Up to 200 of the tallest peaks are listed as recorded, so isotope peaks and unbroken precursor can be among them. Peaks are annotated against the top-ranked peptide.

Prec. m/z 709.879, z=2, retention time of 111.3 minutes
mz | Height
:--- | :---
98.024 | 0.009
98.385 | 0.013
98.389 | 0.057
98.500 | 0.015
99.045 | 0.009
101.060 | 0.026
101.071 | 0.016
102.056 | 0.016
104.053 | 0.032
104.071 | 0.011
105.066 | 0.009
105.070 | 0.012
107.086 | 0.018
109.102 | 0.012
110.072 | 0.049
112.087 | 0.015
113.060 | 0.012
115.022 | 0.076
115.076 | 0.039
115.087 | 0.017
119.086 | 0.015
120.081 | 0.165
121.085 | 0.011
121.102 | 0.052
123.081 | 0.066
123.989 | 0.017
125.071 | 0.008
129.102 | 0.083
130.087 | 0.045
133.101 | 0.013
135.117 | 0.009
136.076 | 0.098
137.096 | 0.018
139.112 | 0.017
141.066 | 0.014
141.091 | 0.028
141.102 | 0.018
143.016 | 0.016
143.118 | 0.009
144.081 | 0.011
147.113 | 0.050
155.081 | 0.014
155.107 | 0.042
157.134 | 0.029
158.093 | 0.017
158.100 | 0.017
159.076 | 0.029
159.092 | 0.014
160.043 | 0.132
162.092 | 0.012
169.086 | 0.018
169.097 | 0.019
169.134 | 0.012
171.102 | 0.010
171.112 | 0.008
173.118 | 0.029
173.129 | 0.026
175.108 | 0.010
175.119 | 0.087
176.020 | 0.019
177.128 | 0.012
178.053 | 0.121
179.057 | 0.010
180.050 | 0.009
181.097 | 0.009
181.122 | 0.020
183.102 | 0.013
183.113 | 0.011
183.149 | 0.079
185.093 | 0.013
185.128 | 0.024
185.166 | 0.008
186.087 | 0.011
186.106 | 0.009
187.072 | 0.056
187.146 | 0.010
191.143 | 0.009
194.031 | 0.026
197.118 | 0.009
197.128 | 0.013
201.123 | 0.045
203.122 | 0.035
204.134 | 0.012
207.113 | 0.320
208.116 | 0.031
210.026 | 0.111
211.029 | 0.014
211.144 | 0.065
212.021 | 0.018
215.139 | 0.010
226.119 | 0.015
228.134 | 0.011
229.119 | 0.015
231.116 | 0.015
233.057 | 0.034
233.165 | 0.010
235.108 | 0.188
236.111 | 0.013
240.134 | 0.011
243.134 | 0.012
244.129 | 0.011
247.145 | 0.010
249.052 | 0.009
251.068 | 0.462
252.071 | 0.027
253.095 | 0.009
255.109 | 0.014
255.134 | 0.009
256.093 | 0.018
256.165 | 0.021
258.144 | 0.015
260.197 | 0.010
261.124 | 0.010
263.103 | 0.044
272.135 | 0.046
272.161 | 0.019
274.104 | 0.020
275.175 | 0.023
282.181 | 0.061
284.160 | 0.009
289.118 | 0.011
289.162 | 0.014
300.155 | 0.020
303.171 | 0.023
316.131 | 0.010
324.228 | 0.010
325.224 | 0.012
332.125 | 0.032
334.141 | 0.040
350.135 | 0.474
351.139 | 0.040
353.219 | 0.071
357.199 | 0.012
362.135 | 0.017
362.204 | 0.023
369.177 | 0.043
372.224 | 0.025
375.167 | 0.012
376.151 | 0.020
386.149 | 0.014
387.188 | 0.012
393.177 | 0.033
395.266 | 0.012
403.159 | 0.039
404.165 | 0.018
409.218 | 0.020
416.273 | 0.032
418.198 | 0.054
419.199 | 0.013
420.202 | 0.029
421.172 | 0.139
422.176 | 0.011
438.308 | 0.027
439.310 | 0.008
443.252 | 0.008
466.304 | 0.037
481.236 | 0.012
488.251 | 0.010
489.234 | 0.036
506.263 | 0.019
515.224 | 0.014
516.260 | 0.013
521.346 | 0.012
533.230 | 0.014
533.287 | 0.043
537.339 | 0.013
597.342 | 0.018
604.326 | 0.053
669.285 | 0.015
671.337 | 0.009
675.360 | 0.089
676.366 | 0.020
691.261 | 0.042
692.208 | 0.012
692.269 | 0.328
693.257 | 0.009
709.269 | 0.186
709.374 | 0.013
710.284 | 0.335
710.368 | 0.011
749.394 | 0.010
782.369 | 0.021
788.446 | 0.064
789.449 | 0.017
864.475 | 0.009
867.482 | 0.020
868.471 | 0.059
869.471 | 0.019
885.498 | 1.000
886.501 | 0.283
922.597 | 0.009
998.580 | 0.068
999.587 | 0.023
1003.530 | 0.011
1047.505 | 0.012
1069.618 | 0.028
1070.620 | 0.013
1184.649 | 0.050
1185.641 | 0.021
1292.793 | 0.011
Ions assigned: y1 at 175.119; y2 at 289.162; y3 at 420.202; y4 at 533.287; y5 at 604.326; y6 at 675.360; y7 at 788.446; y8 at 885.498; y8^2 at 443.252; y9 at 998.580; y10 at 1069.618; y11 at 1184.649; b2 at 235.108; b3 at 350.135; b4 at 421.172; y1-NH3 at 158.093; y2-NH3 at 272.135; y4-NH3 at 516.260; b3-H2O at 332.125; b4-H2O at 403.159; a2 at 207.113; a4 at 393.177; int(AL-CO) at 157.134; int(DA-CO) at 159.076; int(LP-CO) at 183.149; int(AL) at 185.128; int(DA) at 187.072; int(LP) at 211.144; int(LAA) at 256.165; int(FD) at 263.103; int(ALP) at 282.181; int(DAL) at 300.155; int(LPL) at 324.228; int(FDA) at 334.141; int(PLAA) at 353.219; int(ALPL) at 395.266; int(PLAAL) at 466.304; int(PLAALM) at 597.342; imm(M) at 104.053; imm(R-NH3) at 112.087; imm(F) at 120.081; imm(F) 13C at 121.085; a2 13C at 208.116; b2 13C at 236.111; b3 13C at 351.139; b4-H2O 13C at 404.165; b4 13C at 422.176; y6 13C at 676.366; y7 13C at 789.449; y8 13C at 886.501; y9 13C at 999.587; y10 13C at 1070.620
Candidate peptides:
1) SFDALPLAALMNR (99%)
Mods: none | Formula: C63H103N17O18S | Theoretical neutral mass: 1417.7388 Da | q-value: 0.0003 | Residues the ladder does not order: S1-F2

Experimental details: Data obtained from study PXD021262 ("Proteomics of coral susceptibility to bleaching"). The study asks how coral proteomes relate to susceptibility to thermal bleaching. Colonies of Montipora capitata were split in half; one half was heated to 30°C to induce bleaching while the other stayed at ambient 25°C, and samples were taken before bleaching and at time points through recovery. Experimental condition: organism: Montipora capitata; material: coral tissue and skeletal matrix. Enzyme used for proteolysis: trypsin. Recorded with HCD fragmentation (instrument: Q Exactive).